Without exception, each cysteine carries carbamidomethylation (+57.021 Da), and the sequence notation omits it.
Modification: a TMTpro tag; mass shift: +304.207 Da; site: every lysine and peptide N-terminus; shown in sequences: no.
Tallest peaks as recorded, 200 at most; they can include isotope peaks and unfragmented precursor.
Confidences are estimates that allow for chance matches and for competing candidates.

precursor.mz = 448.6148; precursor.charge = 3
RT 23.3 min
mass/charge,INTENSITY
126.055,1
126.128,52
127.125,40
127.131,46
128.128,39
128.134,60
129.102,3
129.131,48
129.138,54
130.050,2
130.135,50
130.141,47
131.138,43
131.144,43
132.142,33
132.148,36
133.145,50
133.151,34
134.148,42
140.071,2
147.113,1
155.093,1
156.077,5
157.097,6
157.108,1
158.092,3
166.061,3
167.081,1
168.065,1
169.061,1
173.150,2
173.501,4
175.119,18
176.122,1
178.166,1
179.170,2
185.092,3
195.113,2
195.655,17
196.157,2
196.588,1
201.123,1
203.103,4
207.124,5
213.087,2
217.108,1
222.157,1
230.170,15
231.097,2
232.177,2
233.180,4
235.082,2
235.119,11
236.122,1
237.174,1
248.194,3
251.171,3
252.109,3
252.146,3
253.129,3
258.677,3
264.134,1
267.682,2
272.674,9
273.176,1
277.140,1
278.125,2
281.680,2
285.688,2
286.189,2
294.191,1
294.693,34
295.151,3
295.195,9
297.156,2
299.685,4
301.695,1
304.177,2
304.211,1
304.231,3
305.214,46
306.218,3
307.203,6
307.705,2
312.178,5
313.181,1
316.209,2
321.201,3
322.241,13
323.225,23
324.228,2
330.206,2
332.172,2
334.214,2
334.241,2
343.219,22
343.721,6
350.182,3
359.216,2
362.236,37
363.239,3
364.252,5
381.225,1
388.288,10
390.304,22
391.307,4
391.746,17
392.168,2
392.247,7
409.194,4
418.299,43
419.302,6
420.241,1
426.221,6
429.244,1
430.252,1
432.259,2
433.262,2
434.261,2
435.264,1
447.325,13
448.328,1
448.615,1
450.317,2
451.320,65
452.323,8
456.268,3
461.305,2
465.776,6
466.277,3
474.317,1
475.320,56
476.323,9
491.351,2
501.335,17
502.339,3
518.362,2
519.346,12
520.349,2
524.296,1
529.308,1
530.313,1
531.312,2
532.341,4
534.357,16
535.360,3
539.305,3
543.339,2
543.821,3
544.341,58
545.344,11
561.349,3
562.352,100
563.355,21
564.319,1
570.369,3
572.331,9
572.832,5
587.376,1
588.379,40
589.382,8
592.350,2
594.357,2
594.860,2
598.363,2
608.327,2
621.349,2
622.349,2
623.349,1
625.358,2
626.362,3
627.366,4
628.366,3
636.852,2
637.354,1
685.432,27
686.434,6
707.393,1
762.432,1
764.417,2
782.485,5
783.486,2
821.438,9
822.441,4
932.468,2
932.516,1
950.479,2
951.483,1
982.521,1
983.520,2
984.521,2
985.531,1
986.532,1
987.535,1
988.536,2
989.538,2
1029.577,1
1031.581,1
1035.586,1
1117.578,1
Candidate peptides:
#1 GLSPPHK - confident
Modifications: only the fixed ones
Chemical formula: C49[13C]14H104N12[15N]4O15
Theoretical neutral mass: 1342.8218 Da
Error: +0.6 ppm
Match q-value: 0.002
Neutral mass: 1342.823 Da
Residues whose order the peaks leave open: none
Assignments: tag reporter (126.128) | tag reporter (127.125) | tag reporter (127.131) | tag reporter (128.128) | tag reporter (128.134) | tag reporter (129.131) | tag reporter (129.138) | tag reporter (130.135) | tag reporter (130.141) | tag reporter (131.138) | tag reporter (131.144) | tag reporter (132.142) | tag reporter (132.148) | tag reporter (133.145) | tag reporter (133.151) | tag reporter (134.148) | internal-SP-CO (157.097) | internal-SP-H2O (167.081) | internal-SP (185.092) | internal-PP (195.113) | internal-LS (201.123) | internal-PH-CO (207.124) | internal-PH (235.119) | internal-PH M+1 (236.122) | y2(2+) (294.693) | y2(2+) M+1 (295.195) | intact tag (305.214) | intact tag M+1 (306.218) | internal-PPH (332.172) | a1 (334.241) | y3(2+) (343.219) | y3(2+) M+1 (343.721) | b1 (362.236) | b1 M+1 (363.239) | y4(2+) (391.746) | y4(2+) M+1 (392.247) | precursor(3+) (448.615) | y1 (451.320) | y1 M+1 (452.323) | b2 (475.320) | b2 M+1 (476.323) | a3 (534.357) | a3 M+1 (535.360) | b3-H2O (544.341) | b3-H2O M+1 (545.344) | b3 (562.352) | b3 M+1 (563.355) | y2-H2O (570.369) | y2 (588.379) | y2 M+1 (589.382) | y3 (685.432) | y3 M+1 (686.434) | y4 (782.485) | y4 M+1 (783.486)

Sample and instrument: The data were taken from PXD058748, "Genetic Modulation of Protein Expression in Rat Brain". Organism: Rattus norvegicus. Sample conditions: material: whole brain. Digestion: trypsin. The instrument in this experiment was Orbitrap Fusion; ions were fragmented by HCD.